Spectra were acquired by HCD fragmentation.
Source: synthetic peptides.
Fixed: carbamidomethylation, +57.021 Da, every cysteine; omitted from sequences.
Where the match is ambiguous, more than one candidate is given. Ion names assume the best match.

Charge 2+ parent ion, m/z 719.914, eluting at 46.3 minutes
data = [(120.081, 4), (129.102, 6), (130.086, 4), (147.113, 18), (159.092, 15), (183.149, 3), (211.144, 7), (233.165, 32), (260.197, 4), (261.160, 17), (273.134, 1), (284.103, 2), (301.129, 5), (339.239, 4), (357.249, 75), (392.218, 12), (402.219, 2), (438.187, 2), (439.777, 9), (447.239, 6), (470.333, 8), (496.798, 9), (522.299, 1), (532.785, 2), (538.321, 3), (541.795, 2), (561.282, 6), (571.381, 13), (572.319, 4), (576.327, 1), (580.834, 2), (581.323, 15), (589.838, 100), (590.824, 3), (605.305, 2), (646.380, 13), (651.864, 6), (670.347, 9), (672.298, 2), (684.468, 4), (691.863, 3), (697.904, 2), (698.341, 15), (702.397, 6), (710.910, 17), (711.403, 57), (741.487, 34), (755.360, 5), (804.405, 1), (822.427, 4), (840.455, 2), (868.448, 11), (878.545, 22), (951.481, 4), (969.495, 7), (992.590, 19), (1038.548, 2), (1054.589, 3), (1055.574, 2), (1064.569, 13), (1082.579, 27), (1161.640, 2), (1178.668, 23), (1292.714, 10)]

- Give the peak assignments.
  y1 +K = 147.113, y2 +L = 260.197, y3 +P = 357.249, y4 +L = 470.333, y5 +T = 571.381, y6 +I = 684.468, y7 +G = 741.487, y8 +H = 878.545, y8^2 = 439.777, y9 +N = 992.590, y9^2 = 496.798, y10 +W = 1178.668, y10^2 = 589.838, y11^2 +I = 646.380, b2 +FI = 261.160, b3 +W = 447.239, b4 +N = 561.282, b5 +H = 698.341, b6 +G = 755.360, b7 +I = 868.448, b8 +T = 969.495, b9 +L = 1082.579, b9^2 = 541.795, b11 +PL = 1292.714, y1-18 = 129.102, y1-17 = 130.086, y3-18 = 339.239, y10-18^2 = 580.834, b8-18 = 951.481, b9-18 = 1064.569, b9-18^2 = 532.785, a2 = 233.165, a5 = 670.347, a7 = 840.455, a9 = 1054.589, precursor-18^2 = 710.910, precursor-17^2 = 711.403, internal LP-28 = 183.149, internal LP = 211.144, internal WN-28 = 273.134, internal WN = 301.129, internal WNH = 438.187, imm F = 120.081, imm W = 159.092

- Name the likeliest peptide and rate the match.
  FIWNHGITLPLK, probability 0.99